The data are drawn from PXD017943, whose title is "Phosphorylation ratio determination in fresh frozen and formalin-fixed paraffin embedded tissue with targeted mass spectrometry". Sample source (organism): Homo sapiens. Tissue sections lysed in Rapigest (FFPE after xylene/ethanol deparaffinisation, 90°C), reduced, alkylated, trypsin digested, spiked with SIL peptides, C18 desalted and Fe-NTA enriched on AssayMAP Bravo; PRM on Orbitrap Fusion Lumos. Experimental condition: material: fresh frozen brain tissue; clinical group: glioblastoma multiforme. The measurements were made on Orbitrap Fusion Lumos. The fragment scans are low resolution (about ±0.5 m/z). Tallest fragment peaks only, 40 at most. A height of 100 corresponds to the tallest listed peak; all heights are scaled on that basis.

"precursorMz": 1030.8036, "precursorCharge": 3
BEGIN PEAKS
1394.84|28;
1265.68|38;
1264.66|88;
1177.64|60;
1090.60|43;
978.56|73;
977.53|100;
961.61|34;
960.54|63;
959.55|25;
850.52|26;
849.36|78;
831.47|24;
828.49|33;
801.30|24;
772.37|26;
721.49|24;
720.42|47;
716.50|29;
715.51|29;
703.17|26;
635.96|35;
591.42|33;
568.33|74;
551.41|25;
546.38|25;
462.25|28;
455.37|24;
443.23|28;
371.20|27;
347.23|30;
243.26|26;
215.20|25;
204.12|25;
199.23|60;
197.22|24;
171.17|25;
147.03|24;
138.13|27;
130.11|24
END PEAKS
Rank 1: VVAGQIFLDS(ph)EESELESSIQEEEDSLK
Confidence in the match: about even, 55%
Lower-ranked matches: VVAGQIFLDSEES(ph)ELESSIQEEEDSLK [about even, 40%]
The site of the modification is ambiguous.
From protein: Protein sel-1 homolog 1 (SEL1L, Q9UBV2)
Position in protein: 54-80
Species: Homo sapiens
Observed mass: 3089.389 Da
Peak annotations, taking the likeliest candidate: 130.11 [y_1-NH3], 171.17 [a_2], 199.23 [b_2], 243.26 [y_2-NH3], 347.23 [y_3], 455.37 [b_5], 462.25 [y_4], 551.41 [b_6-NH3], 568.33 [b_6], 591.42 [y_5], 715.51 [b_7], 720.42 [y_6], 721.49 [y_6 isotope], 828.49 [b_8], 831.47 [y_7-H2O], 849.36 [y_7], 850.52 [y_7 isotope], 959.55 [y_8-H2O], 977.53 [y_8], 978.56 [y_8 isotope], 1090.60 [y_9], 1177.64 [y_10], 1264.66 [y_11], 1265.68 [y_11 isotope]